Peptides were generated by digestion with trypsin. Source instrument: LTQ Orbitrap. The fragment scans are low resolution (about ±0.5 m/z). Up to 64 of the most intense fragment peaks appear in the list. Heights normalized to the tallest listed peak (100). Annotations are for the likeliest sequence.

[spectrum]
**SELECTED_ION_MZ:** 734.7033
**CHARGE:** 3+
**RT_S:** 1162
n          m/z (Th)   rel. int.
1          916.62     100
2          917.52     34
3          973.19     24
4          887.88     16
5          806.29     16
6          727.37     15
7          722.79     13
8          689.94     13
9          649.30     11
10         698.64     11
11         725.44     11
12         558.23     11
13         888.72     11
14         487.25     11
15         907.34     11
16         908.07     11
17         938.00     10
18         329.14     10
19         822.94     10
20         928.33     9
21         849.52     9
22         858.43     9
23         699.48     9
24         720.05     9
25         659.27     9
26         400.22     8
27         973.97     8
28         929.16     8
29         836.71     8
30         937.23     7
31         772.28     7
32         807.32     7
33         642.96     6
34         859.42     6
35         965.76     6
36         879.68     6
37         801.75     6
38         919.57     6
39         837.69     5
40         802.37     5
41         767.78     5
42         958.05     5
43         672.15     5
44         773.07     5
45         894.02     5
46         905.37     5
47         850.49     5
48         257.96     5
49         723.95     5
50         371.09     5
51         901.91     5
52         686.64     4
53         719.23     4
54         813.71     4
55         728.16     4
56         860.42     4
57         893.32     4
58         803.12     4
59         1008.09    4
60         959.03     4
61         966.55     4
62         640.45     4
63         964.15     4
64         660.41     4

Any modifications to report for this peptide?
The answer is no.

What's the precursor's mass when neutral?
Neutral mass = 3 × (m/z − 1.00728) = 2201.088 Da.

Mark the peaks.
329.14 (y3) | 371.09 (b4) | 400.22 (y4) | 487.25 (y5) | 558.23 (y6) | 649.30 (b13^2+) | 659.27 (y7) | 660.41 (y7 M+1) | 689.94 (b14-H2O^2+) | 698.64 (b14^2+) | 772.28 (b15^2+) | 801.75 (y15^2+) | 806.29 (y8) | 807.32 (y8 M+1) | 822.94 (b16^2+) | 849.52 (b17-H2O^2+) | 858.43 (b17^2+) | 887.88 (y17^2+) | 901.91 (b18^2+) | 905.37 (y9) | 907.34 (y18-H2O^2+) | 916.62 (y18^2+) | 973.19 (y19^2+)

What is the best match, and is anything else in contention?
- SGLIGGDFPNHTTVFTASAGPR: 99%

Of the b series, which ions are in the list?
b4, b13, b14, b15, b16, b17 and b18.

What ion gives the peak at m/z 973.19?
The peak at m/z 973.19 is assigned to y19^2+, which represents the last 19 residues (IGGDFPNHTTVFTASAGPR), charge 2+.

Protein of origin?
Membrane protein insertase YidC (yidC, A0A7X2HQ78, Ralstonia pickettii), residues 134 to 155.

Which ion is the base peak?
m/z 916.62 represents y18^2+, namely the last 18 residues (GGDFPNHTTVFTASAGPR), charge 2+.